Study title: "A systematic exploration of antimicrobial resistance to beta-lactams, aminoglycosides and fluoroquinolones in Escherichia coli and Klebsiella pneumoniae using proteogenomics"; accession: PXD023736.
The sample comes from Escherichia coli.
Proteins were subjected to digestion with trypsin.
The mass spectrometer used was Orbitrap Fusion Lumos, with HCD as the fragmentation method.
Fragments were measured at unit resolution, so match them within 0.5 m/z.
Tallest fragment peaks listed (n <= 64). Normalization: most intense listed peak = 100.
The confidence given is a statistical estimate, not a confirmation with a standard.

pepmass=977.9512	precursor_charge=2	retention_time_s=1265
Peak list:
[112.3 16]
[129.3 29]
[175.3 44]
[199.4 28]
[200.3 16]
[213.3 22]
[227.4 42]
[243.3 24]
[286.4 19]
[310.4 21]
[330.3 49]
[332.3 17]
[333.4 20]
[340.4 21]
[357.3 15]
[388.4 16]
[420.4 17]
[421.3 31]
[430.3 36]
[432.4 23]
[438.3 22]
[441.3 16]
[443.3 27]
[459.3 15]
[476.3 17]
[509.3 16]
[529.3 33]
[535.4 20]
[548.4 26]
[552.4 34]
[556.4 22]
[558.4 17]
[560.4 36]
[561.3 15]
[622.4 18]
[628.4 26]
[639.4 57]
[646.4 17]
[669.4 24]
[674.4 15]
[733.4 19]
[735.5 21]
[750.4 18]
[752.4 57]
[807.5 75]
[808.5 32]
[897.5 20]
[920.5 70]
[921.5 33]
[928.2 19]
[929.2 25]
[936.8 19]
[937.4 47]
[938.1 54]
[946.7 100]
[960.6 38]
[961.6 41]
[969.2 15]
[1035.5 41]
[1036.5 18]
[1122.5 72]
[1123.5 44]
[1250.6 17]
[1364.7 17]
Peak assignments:
807.5,y7
1122.5,y10
920.5,y8 or b8
330.3,b3-NH3
1123.5,y10 M+1
175.3,y1
1035.5,y9 or b9
560.4,y5
808.5,y7 M+1
733.4,y6-NH3
750.4,y6
1250.6,y11
476.3,b4
1364.7,y12
561.3,y5 M+1
969.2,precursor-H2O++
459.3,b4-NH3
Candidate sequences:
#1 QAM[+15.9949]EDNKSDIGW[+3.9949]GSQIR 90%
Modifications: oxidation on M3 and oxidation to kynurenine on W12
Bonds covered: 8 of 16
Species: Escherichia coli
Neutral mass: 1953.888 Da
Residues whose order the peaks leave open: Q1-E4, S8-I10, G13-I16